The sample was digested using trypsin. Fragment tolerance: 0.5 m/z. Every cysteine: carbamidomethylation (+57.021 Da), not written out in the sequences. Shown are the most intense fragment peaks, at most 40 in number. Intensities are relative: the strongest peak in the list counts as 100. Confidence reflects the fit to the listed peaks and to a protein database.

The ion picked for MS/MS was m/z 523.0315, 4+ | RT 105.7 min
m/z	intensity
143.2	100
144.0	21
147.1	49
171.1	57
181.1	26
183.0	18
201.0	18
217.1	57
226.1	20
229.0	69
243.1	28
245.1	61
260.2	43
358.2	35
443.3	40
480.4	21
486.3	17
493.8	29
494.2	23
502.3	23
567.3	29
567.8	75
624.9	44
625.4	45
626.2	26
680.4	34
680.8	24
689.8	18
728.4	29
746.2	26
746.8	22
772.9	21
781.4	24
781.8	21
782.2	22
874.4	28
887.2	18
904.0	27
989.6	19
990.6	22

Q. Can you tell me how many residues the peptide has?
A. The peptide has 18 residues.

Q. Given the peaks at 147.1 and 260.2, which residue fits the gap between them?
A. Delta = 113.1; match: leucine or isoleucine (L/I) (residue mass 113.1).

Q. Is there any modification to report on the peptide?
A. No, none.

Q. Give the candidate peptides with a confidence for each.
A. GLIDEANQDFTNRINKLK [99%]

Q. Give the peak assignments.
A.
143.2 a2
147.1 y1
171.1 b2
243.1 y2-17
260.2 y2
443.3 y7(2+)
493.8 y8(2+)
502.3 y4
567.8 y9(2+)
624.9 y10(2+)
746.2 y12(2+)
781.4 y13(2+)

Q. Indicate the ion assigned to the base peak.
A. m/z 143.2 is due to a2, that is, the first 2 residues (GL), charge 1+, minus CO.